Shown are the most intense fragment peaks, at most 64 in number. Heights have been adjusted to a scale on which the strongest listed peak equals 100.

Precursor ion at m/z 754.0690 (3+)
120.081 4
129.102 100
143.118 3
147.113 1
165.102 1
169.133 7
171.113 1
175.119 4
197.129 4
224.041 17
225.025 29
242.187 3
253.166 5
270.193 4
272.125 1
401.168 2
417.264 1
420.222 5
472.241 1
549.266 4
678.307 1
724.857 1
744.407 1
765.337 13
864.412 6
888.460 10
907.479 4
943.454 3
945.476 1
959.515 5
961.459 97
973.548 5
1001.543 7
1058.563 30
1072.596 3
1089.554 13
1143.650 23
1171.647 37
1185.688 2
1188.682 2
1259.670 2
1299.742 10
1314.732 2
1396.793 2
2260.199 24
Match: IRFPETSGIGIKPVSEEGTSR
Posterior probability: 99%
Alternatives: nothing close
Theoretical neutral mass: 2259.1859 Da
Explained intensity: 66%
Bond coverage: 14 of 20
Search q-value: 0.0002
Source protein: Isocitrate dehydrogenase [NADP] (icd, P39126)
Position in protein: 179-199
Observed mass: 2259.185 Da
Residues the ladder does not order: I1-R2, P4-T6, S7-G8, G18-S20
What each peak is:
120.081 4 Imm-F
129.102 100 ?
143.118 3 GI-CO internal
147.113 1 ?
165.102 1 ?
169.133 7 PV-CO internal
171.113 1 GI internal
175.119 4 y1
197.129 4 PV internal
224.041 17 ?
225.025 29 ?
242.187 3 IK internal
253.166 5 b2-NH3
270.193 4 b2
272.125 1 ?
401.168 2 ?
417.264 1 b3
420.222 5 y4
472.241 1 ?
549.266 4 y5
678.307 1 y6
724.857 1 ?
744.407 1 b6
765.337 13 y7
864.412 6 y8
888.460 10 b8
907.479 4 ?
943.454 3 y9-H2O
945.476 1 ?
959.515 5 ?
961.459 97 y9
973.548 5 a9
1001.543 7 b9
1058.563 30 b10
1072.596 3 ?
1089.554 13 y10
1143.650 23 a11
1171.647 37 b11
1185.688 2 ?
1188.682 2 ?
1259.670 2 y12
1299.742 10 b12
1314.732 2 ?
1396.793 2 b13
2260.199 24 parent

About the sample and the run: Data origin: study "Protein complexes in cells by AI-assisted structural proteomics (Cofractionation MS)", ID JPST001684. Sample: Bacillus subtilis subsp. subtilis str. 168. The digestion used trypsin. Measured on Q Exactive.